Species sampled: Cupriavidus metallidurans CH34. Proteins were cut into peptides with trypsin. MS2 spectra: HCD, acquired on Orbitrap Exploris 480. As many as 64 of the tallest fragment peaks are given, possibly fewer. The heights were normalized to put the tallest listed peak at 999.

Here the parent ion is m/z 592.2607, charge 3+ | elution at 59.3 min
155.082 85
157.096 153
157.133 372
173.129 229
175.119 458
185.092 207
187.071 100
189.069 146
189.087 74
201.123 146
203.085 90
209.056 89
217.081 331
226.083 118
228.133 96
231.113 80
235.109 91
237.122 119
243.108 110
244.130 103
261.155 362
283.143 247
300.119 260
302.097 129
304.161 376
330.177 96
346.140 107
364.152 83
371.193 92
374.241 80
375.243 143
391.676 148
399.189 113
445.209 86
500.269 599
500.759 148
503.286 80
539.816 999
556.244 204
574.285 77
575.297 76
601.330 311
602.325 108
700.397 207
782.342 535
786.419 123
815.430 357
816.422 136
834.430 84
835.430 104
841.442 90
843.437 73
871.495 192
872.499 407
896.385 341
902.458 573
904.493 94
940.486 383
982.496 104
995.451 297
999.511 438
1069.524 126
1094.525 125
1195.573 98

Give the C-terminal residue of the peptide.
Arginine [R].

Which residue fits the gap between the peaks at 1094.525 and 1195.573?
Observed difference: 101.048. Matching residue: threonine (T). Residue mass: 101.048.

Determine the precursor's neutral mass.
Multiplying (m/z − 1.00728) by 3 gives a neutral mass of 1773.760 Da.

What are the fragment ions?
m/z 175.12: y1 +R
m/z 304.16: y2 +E
m/z 556.24: y4 +HD
m/z 782.34: y6 +PE
m/z 391.68: y6++
m/z 896.39: y7 +N
m/z 995.45: y8 +V
m/z 1094.53: y9 +V
m/z 1195.57: y10 +T
m/z 189.07: b2 +MG
m/z 302.10: internal-GED
m/z 346.14: internal-DFT-H2O
m/z 364.15: internal-DFT

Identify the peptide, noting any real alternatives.
MGEDFTVVNPEHDER - confident, 99%

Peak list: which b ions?
b2.

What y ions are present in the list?
y1, y2, y4, y6, y7, y8, y9 and y10.

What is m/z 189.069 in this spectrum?
m/z 189.069 = b2; the first 2 residues (MG), charge 1+.